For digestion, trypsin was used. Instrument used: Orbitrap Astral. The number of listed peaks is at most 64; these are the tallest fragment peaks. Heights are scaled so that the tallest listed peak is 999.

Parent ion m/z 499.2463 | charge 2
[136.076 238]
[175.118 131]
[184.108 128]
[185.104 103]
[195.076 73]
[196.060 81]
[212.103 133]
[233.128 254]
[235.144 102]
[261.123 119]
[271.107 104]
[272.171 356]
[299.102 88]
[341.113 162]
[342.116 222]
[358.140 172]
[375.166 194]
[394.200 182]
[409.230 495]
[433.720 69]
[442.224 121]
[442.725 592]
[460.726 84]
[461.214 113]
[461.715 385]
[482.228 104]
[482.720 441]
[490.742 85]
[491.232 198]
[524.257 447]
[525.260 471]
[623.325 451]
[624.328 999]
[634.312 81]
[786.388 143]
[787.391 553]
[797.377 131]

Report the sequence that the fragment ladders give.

Given a precursor m/z of 499.2463 and a charge of 2+, the neutral mass equals 996.478 Da.

y series, C-terminal residue first, counted from water plus a proton (19.018):
y1 175.118: +156.100 = R
y2 272.171: +97.053 = P
y3 409.230: +137.059 = H
y4 524.257: +115.027 = D
y5 623.325: +99.068 = V
y6 786.388: +163.063 = Y
How far from the last y ion to MH+? 211.10 = a gap that fits N + P (order open)

b-ion series, N-terminus onward, starting at 1.007 (a proton):
b2 212.103: +211.096 = a gap that fits N + P (order open)
b3 375.166: +163.063 = Y

Result: <211.096>YVDHPR, incomplete where a mass is shown.

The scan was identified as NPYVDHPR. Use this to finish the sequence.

- NP: calculated 211.096, observed 211.096
Whole peptide: calculated 996.478 Da, measured 996.478.

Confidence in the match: high
Fragment matches: 175.118 (y(1)) | 272.171 (y(2)) | 409.230 (y(3)) | 524.257 (y(4)) | 623.325 (y(5)) | 786.388 (y(6)) | 442.224 (y(7)²⁺) | 212.103 (b(2)) | 375.166 (b(3)) | 195.076 (b(2)-NH3) | 358.140 (b(3)-NH3) | 184.108 (a(2)) | 136.076 (immonium Y)